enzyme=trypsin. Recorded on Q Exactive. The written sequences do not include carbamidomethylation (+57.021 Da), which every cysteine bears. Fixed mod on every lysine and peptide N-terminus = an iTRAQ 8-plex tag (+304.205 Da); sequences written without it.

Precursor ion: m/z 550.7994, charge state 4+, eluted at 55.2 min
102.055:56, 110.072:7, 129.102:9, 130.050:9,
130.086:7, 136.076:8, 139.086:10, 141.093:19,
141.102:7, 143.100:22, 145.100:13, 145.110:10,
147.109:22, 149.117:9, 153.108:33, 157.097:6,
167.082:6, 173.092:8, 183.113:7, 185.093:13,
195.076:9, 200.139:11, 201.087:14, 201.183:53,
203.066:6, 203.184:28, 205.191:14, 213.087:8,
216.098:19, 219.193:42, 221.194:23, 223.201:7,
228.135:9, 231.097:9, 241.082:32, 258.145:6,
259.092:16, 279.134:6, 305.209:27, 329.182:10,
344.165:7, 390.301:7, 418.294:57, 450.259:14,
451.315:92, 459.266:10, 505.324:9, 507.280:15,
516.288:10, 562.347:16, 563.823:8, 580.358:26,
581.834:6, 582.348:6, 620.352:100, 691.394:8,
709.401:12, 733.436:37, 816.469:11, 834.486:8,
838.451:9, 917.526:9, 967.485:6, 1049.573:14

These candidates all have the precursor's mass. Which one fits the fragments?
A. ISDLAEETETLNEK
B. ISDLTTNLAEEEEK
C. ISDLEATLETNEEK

B: ISDLTTNLAEEEEK. The counts of b and y ions that match are 6 for A, 11 for B and 7 for C.

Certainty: 99%
Peaks accounted for:
  620.352 b(3)
  451.315 y(1)
  418.294 b(1)
  102.055 immonium E
  733.436 b(4)
  305.209 intact tag
  580.358 y(2)
  562.347 y(2)-18
  1049.573 b(7)
  709.401 y(3)
  816.469 b(5)-18
  329.182 int(TNL)
  838.451 y(4)
  917.526 b(6)-18
  505.324 b(2)
  834.486 b(5)
  691.394 y(3)-18
  390.301 a(1)
  967.485 y(5)